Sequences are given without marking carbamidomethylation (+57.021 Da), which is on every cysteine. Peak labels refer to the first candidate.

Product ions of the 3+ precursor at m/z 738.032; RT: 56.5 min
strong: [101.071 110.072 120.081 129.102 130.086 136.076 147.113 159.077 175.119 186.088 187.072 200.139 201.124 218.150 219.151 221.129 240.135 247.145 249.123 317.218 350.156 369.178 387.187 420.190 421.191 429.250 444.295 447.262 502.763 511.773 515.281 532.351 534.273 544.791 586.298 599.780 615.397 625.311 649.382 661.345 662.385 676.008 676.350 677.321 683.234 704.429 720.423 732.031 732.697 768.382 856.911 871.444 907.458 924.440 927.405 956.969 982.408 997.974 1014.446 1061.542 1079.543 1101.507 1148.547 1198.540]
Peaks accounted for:
129.102 → y(1)-H2O
130.086 → y(1)-NH3
136.076 → imm(Y)
147.113 → y(1)
159.077 → a(2)
187.072 → b(2)
200.139 → y(2)-H2O
201.124 → y(2)-NH3
218.150 → y(2)
369.178 → b(4)-H2O
387.187 → b(4)
421.191 → internal-YAW
515.281 → internal-KEEK
599.780 → y(11)++
676.008 → y(18)+++
677.321 → y(6)
732.031 → p-H2O+++
768.382 → b(14)++
856.911 → y(15)++
956.969 → y(17)++
997.974 → b(18)++
1014.446 → y(9)
1198.540 → y(11)
Possible sequences:
#1 GELSIKEEKPSSSYAWSDAK (confidence 99%)
PTMs: none; Chemical formula: C97H150N24O35; Calculated monoisotopic mass: 2211.0695 Da; Share of listed intensity explained: 47%; Backbone bonds with an ion: 9 of 19; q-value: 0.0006; Source protein: demethylphylloquinone reductase (Mp_3g24790, A0AAF6B4G7); Organism: Marchantia polymorpha; Neutral mass: 2211.074 Da

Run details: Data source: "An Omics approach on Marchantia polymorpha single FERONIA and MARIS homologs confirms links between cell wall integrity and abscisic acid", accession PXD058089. In terms of species, the sample is from Marchantia polymorpha. Experimental condition: run type: fraction series; material: thallus with rhizoids; pooled conditions: Tak-1, Tak-2, Mpfer-1, Mpmri-1; extract: strong cation exchange fractionation; fraction: SCX fraction 8. Protease for the digest: trypsin. Mass spectrometer Q Exactive Plus, fragmentation HCD.